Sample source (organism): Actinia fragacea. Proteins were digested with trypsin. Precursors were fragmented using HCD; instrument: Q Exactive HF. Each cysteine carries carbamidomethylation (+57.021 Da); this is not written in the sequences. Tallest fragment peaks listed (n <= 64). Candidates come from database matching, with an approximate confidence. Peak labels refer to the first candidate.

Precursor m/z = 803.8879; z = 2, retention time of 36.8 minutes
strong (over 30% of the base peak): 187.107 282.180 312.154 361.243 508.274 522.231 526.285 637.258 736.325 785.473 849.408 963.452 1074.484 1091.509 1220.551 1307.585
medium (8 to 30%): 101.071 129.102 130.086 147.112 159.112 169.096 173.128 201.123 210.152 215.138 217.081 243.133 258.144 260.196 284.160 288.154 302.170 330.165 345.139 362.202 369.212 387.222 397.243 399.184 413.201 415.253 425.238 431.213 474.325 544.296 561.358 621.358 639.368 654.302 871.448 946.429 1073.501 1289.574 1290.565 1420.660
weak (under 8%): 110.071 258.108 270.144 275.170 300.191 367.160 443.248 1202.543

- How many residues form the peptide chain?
  14 residues.

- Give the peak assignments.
  101.071 imm(Q); 129.102 y1-H2O; 130.086 y1-NH3; 147.112 y1; 159.112 a2; 169.096 b2-H2O; 173.128 SL-CO internal; 187.107 b2; 201.123 SL internal; 217.081 SE internal; 258.108 EQ internal; 258.144 y2-NH3; 270.144 SLS-H2O internal; 275.170 y2; 282.180 b3-H2O; 288.154 SLS internal; 300.191 b3; 312.154 LSE-H2O internal; 330.165 LSE internal; 345.139 SEQ internal; 362.202 y3; 369.212 b4-H2O; 387.222 b4; 522.231 y4; 637.258 y5; 654.302 y11^2+; 736.325 y6; 849.408 y7; 871.448 b8; 946.429 y8-NH3; 963.452 y8; 1073.501 y9-H2O; 1074.484 y9-NH3; 1091.509 y9; 1202.543 y10-H2O; 1220.551 y10; 1289.574 y11-H2O; 1290.565 y11-NH3; 1307.585 y11; 1420.660 y12

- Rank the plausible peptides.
  VSLSEQNLVDCSQK (very high, 99%)

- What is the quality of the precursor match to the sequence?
  theoretical_mz=803.8907; error=-3.5 ppm.

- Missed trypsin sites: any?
  None were missed.

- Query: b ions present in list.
  b2, b3, b4 and b8.

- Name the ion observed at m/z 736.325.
  The ion y6 gives the peak at m/z 736.325; it corresponds to the last 6 residues (VDCSQK), charge 1+.